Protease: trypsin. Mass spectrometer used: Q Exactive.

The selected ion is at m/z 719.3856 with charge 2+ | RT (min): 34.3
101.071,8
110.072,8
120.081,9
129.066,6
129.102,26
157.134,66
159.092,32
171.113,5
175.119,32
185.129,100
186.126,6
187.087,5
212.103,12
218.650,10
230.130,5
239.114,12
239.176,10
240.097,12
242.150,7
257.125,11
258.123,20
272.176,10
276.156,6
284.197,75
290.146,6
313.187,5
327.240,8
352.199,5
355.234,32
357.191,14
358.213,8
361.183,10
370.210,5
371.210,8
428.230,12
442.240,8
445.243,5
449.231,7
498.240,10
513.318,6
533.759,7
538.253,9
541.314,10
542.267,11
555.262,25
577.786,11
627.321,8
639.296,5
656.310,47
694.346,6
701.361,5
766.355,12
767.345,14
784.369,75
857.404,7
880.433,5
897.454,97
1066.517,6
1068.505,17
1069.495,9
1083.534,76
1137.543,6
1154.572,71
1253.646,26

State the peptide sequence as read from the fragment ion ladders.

The 2+ precursor at m/z 719.3856 corresponds to a neutral mass of 1436.757 Da.

y series, read from the C-terminus, starting from water plus a proton (19.018):
y1 175.119: +156.101 = R
y2 290.146: +115.027 = D
y3 361.183: +71.037 = A
y4 498.240: +137.057 = H
y5 555.262: +57.022 = G
y6 656.310: +101.048 = T
y7 784.369: +128.059 = Q
y8 897.454: +113.085 = L/I
y9 1083.534: +186.080 = W
y10 1154.572: +71.038 = A
y11 1253.646: +99.074 = V
From: last y ion; to: whole peptide (MH+); difference: 184.12 = possibly A + L/I (order not shown)

From a start of one proton (1.007), the b ions read from the N-terminal end:
b2 185.129: +184.122 = possibly A + L/I (order not shown)
b3 284.197: +99.068 = V
b4 355.234: +71.037 = A
b5 541.314: +186.080 = W

These steps get as far as {184.122}VAWLQTGHADR, leaving the gaps open. L stands for leucine or isoleucine, which have the same mass.

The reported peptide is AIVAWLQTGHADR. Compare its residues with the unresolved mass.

Gap 184.122 -> AI (184.121)
Whole peptide: calculated 1436.752 Da, measured 1436.757.

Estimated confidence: 99%
Identified fragments: imm(Q) (101.071), imm(H) (110.072), a2 (157.134), imm(W) (159.092), int(VA) (171.113), y1 (175.119), b2 (185.129), int(AW-CO) (230.130), int(LQ) (242.150), int(AW) (258.123), b3 (284.197), y2 (290.146), a4 (327.240), b4 (355.234), int(VAW) (357.191), y3 (361.183), int(AWL) (371.210), int(WLQ) (428.230), y8++ (449.231), y4 (498.240), a5 (513.318), y9-NH3++ (533.759), b5 (541.314), y9++ (542.267), y5 (555.262), y10++ (577.786), y11++ (627.321), y6 (656.310), y7-H2O (766.355), y7-NH3 (767.345), y7 (784.369), y8-NH3 (880.433), y8 (897.454), y9-NH3 (1066.517), y9 (1083.534), y10-NH3 (1137.543), y10 (1154.572), y11 (1253.646)